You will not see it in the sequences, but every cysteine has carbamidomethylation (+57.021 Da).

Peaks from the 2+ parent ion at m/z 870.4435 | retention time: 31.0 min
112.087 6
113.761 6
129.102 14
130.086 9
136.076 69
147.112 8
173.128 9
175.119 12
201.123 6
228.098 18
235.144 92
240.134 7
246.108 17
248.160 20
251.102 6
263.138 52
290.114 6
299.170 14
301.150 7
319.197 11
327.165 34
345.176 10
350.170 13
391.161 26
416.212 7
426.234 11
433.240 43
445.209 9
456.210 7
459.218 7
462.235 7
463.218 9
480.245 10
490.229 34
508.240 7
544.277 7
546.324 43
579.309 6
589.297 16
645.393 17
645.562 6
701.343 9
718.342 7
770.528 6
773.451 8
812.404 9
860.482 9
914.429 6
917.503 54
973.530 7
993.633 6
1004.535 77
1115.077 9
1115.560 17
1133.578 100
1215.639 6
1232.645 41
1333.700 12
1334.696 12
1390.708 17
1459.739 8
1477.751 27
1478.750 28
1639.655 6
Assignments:
* 1133.578 = y11
* 235.144 = a2
* 1004.535 = y10
* 136.076 = Imm-Y
* 917.503 = y9
* 263.138 = b2
* 433.240 = y4
* 546.324 = y5
* 1232.645 = y12
* 490.229 = b5-H2O
* 1478.750 = y15 M+1
* 1477.751 = y15
* 248.160 = y2
* 228.098 = internal SGT-H2O
* 1390.708 = y14
* 645.393 = y6
* 1115.560 = y11-H2O
* 246.108 = internal SGT
* 589.297 = b6-H2O
* 299.170 = internal INA
* 129.102 = y1-H2O
* 350.170 = b3
* 1334.696 = y13 M+1
* 1333.700 = y13
* 319.197 = y3
* 345.176 = internal SGTV
* 480.245 = a5
* 860.482 = y8
* 130.086 = y1-NH3
* 173.128 = internal TV-CO
* 147.112 = y1
* 1459.739 = y15-H2O
* 773.451 = y7
* 416.212 = y4-NH3
* 508.240 = b5
* 718.342 = b7-H2O
* 201.123 = internal TV
* 251.102 = internal YS
Rank 1: VYSGTVESGSQVINATK, probability 99%
Stretches of unproven order: V1-Y2

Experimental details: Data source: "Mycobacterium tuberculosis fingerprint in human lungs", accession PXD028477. Species listed for the study: Homo sapiens and Mycobacterium tuberculosis H37Rv. The sample: material: exhaled breath condensate; extract: total protein, trypsin digest. The proteins had been digested by trypsin. The measurements were made on Q Exactive HF-X.